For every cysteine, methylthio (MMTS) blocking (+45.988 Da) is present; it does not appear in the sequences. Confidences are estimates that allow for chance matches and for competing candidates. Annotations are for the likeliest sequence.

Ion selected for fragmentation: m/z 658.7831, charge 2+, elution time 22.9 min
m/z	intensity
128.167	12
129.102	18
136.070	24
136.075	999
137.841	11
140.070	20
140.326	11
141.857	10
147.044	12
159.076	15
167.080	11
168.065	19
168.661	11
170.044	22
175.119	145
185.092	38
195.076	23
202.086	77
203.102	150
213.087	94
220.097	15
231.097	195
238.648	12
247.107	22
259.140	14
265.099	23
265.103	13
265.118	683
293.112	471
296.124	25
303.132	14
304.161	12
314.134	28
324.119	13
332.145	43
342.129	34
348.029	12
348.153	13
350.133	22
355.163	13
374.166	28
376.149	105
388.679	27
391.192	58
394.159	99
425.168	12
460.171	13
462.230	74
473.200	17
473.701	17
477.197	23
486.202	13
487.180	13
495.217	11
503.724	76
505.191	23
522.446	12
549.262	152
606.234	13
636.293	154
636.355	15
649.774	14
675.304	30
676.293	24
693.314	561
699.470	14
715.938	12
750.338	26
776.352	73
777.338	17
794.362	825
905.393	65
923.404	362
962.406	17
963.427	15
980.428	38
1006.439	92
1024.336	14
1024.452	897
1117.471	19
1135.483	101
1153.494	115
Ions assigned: 175.119 (y1 +R); 304.161 (y2 +E); 391.192 (y3 +S); 462.230 (y4 +A); 549.262 (y5 +S); 636.293 (y6 +S); 693.314 (y7 +G); 794.362 (y8 +T); 923.404 (y9 +E); 1024.452 (y10 +T); 1153.494 (y11 +E); 293.112 (b2 +YE); 394.159 (b3 +T); 374.166 (y3-NH3); 675.304 (y7-H2O); 676.293 (y7-NH3); 776.352 (y8-H2O); 777.338 (y8-NH3); 388.679 (y8-H2O^2); 905.393 (y9-H2O); 1006.439 (y10-H2O); 503.724 (y10-H2O^2); 1135.483 (y11-H2O); 376.149 (b3-H2O); 505.191 (b4-H2O); 606.234 (b5-H2O); 265.118 (a2); 649.774 (prec-H2O^2); 159.076 (int. TG); 203.102 (int. ET-CO); 213.087 (int. ET-H2O); 231.097 (int. ET); 314.134 (int. TET-H2O); 332.145 (int. TET); 136.075 (immonium Y)
Peptide call: YETETGSSASER
How sure: 0.99
Modified residues: none; Molecular formula: C52H81N15O25; Calculated monoisotopic mass: 1315.5528 Da; Precursor error: -0.9 ppm; Bond coverage: 11 of 11; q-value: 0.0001; Species: Marchantia polymorpha; Residues whose order the peaks leave open: none

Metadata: The sample comes from Marchantia polymorpha. The sample was digested using trypsin. Instrument and fragmentation method: Orbitrap Exploris 480, HCD.